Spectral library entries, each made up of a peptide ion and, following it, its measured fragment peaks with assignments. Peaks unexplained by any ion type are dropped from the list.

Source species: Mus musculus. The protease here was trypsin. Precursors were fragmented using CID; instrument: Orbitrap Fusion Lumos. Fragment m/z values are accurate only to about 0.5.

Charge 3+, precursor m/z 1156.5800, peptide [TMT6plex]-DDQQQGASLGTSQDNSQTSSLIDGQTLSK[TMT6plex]
463.35	38	y2
576.47	17	y3
677.51	33	y4
716.42	16	b4
844.46	40	b5
845.45	18	b5+i
862.61	39	y6
863.58	25	y6+i
972.54	90	b7
973.52	50	b7+i
977.68	100	y7
1041.53	20	b8-18
1046.35	30	b18^2
1059.57	45	b8
1060.58	28	b8+i
1069.82	28	y18^2
1090.75	56	y8
1091.73	42	y8+i
1172.66	83	b9
1173.65	59	b9+i
1203.77	16	y9
1229.61	22	b10
1249.05	69	y22^2
1290.84	19	y10
1291.82	16	y10+i
1313.03	26	y24^2
1330.71	31	b11
1377.84	27	y11
1378.88	23	y11+i
1546.86	28	b28^2
Estimated probability: 99%

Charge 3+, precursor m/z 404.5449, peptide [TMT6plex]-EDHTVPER
175.05	10	y1
201.13	2	y3^2
306.25	10	b3^2
347.74	19	b4-18^2
356.79	20	b4^2
359.16	3	b1
383.10	12	y3-18
397.23	8	b5-18^2
398.61	100	parent-18^3
427.27	2	y7^2
474.19	4	b2
500.26	8	y4
501.26	2	y4+i
519.45	3	b7^2
601.31	6	y5
602.34	2	y5+i
611.26	3	b3
Estimated probability: 99%

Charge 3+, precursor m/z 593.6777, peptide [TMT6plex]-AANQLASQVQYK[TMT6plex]
334.24	4	y3^2
364.22	8	b5^2
376.30	31	y1
377.32	3	y1+i
399.89	27	b6^2
443.32	16	b7^2
491.32	4	y6^2
498.45	11	b8-18^2
507.41	19	b8^2
526.95	3	y7^2
539.42	35	y2
540.46	7	y2+i
556.99	100	b9^2
614.41	5	b4
649.42	4	y3-18
667.42	45	y3
668.35	13	y3+i
702.69	46	b11^2
727.52	7	b5
766.52	12	y4
767.52	4	y4+i
798.46	15	b6
799.48	4	b6+i
1013.56	6	b8
1014.54	3	b8+i
1112.59	3	b9
Estimated probability: 99%

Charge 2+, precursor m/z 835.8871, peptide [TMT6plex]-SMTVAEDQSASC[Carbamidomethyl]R
422.22	3	y3
448.27	7	b2
493.18	3	y4
521.20	4	a3
549.30	19	b3
580.37	8	y5
630.42	5	b4-18
648.35	26	b4
690.31	18	y6-18
708.30	90	y6
709.43	11	y6+i
719.46	19	b5
823.36	18	y7
826.99	13	parent-18^2
848.48	15	b6
849.51	4	b6+i
952.37	11	y8
963.50	100	b7
964.42	13	b7+i
1023.45	31	y9
1024.34	8	y9+i
1091.52	12	b8
1122.47	20	y10
1178.64	3	b9
1223.55	22	y11
1224.51	6	y11+i
1231.52	8	b10-18
1249.62	8	b10
1354.65	15	y12
1496.67	5	b12
Estimated probability: 99%

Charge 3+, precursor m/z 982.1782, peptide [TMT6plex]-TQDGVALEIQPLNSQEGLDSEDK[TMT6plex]
376.30	6	y1
457.97	8	b7^2
491.38	7	y2
522.50	16	b8^2
574.32	4	b3
579.03	14	b9^2
620.43	5	y3
691.67	5	b11^2
707.46	15	y4
708.46	7	y4+i
726.18	7	y11^2
730.43	20	b5
731.46	6	b5+i
801.53	23	b6
802.48	7	b6+i
822.47	58	y5
823.50	9	y5+i
830.97	51	y13^2
839.50	5	b14-18^2
848.86	13	b14^2
894.90	9	y14^2
914.60	23	b7
915.59	11	b7+i
935.55	6	y6
992.56	22	y7
993.53	11	y7+i
1043.59	31	b8
1044.59	14	b8+i
1072.86	5	y17^2
1121.61	12	y8
1122.64	7	y8+i
1156.68	36	b9
1249.64	5	y9
1284.76	100	b10
1285.72	71	b10+i
1336.68	10	y10
1337.67	6	y10+i
1450.74	6	y11
1451.79	5	y11+i
1494.86	6	b12
1495.86	5	b12+i
1643.85	8	y13-17
1644.83	4	y13-17+i
1660.90	23	y13
1661.85	24	y13+i
Estimated probability: 99%